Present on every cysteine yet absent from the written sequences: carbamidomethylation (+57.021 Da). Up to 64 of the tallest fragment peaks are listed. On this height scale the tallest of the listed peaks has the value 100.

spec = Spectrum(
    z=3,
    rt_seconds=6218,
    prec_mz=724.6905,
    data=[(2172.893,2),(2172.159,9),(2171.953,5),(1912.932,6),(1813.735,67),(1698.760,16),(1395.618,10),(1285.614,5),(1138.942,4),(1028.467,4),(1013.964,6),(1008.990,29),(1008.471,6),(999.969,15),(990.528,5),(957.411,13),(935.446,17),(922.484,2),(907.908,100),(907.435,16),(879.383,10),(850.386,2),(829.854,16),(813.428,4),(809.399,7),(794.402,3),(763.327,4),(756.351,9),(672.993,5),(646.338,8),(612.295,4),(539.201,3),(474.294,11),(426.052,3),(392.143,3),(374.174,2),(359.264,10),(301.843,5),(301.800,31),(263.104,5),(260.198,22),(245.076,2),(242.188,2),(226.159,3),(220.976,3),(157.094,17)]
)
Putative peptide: GVFDELNLPAGVLYGDDVLK, carrying a calcium ion in place of two protons (+37.947 Da) at an undetermined site
Certainty: toss-up, 40%
Lower-ranked matches: anything else [toss-up, 60%]
Observed mass: 2171.050 Da
Interpreted peaks: 260.198 = y2 +LK, 359.264 = y3 +V, 474.294 = y4 +D, 646.338 = y6 +GD, 809.399 = y7 +Y, 922.484 = y8 +L, 1008.471 = y18^2, 157.094 = b2 +GV, 1698.760 = b16, 242.188 = y2-18, 999.969 = y18-17^2

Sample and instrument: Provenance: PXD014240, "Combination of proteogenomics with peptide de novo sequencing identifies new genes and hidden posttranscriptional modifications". Organism: Sordaria macrospora. Recorded for this sample: strain: R19027 (wild type); genotype: wild type; genome: PRJNA391581; material: mycelium; time: 7 days; medium: BMM liquid medium; method: trypsin digestion, pH 8. Protein digestion was performed with trypsin.